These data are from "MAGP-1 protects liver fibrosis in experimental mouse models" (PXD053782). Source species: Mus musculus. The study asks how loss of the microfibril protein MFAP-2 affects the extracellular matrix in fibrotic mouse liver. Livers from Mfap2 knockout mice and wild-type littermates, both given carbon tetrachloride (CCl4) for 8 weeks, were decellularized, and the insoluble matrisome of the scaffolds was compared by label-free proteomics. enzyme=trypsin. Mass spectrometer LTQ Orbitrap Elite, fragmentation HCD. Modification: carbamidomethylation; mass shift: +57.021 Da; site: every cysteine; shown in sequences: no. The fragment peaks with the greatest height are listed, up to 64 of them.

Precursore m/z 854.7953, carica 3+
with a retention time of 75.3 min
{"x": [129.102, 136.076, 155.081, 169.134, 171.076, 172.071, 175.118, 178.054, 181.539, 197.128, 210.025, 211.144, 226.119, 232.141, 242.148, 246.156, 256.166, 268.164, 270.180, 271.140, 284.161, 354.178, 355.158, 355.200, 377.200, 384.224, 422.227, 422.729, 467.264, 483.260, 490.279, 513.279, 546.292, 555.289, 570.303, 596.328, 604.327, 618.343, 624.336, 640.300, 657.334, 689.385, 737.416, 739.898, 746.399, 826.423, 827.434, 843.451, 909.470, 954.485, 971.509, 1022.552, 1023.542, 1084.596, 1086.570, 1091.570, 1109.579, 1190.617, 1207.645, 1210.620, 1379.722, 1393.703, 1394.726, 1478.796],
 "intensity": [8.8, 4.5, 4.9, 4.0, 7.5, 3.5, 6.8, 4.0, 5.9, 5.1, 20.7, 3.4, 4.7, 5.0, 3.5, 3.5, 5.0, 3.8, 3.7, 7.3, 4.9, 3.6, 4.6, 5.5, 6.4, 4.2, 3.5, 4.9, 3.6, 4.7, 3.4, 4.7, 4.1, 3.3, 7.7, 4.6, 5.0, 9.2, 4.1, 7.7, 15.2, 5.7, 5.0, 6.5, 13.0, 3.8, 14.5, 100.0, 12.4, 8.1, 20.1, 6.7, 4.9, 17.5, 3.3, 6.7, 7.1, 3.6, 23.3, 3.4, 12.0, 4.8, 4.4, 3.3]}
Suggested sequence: [Formyl]-LKPEQLGDISVGNVLQPGAGAIMAR
Certainty: 0.85
Lower-ranked matches: something unlisted, 0.15
Modified residues: formylation on the N-terminus
Molecular formula: C111H188N32O35S
Precursor error: +0.2 ppm
Share of listed intensity explained: 63%
Backbone bonds with an ion: 17 of 24
Protein: 3-ketoacyl-CoA thiolase B, peroxisomal (Acaa1b, Q8VCH0)
Residues: 78-102
Protein's organism: Mus musculus
Precursor neutral mass: 2561.364 Da
Residues whose order the peaks leave open: L1-K2, P3-Q5, G7-D8, V11-N13, G20-A21
Interpreted peaks: 175.118 y1 +R; 246.156 y2 +A; 377.200 y3 +M; 490.279 y4 +I; 618.343 y6 +GA; 689.385 y7 +A; 746.399 y8 +G; 843.451 y9 +P; 422.227 y9(2+); 971.509 y10 +Q; 1084.596 y11 +L; 270.180 b2 +[Formyl]-LK; 624.336 b5 +PEQ; 737.416 b6 +L; 909.470 b8 +GD; 1022.552 b9 +I; 1109.579 b10 +S; 555.289 b10(2+); 1379.722 b13 +VGN; 1478.796 b14 +V; 739.898 b14(2+); 826.423 y9-17; 954.485 y10-17; 1091.570 b10-18; 546.292 b10-18(2+); 596.328 b11-17(2+); 155.081 int. PG; 172.071 int. GN; 226.119 int. QP; 242.148 int. QL; 271.140 int. VGN; 354.178 int. QPGA; 355.200 int. KPE; 384.224 int. GNVL; 467.264 int. PGAGAI; 483.260 int. KPEQ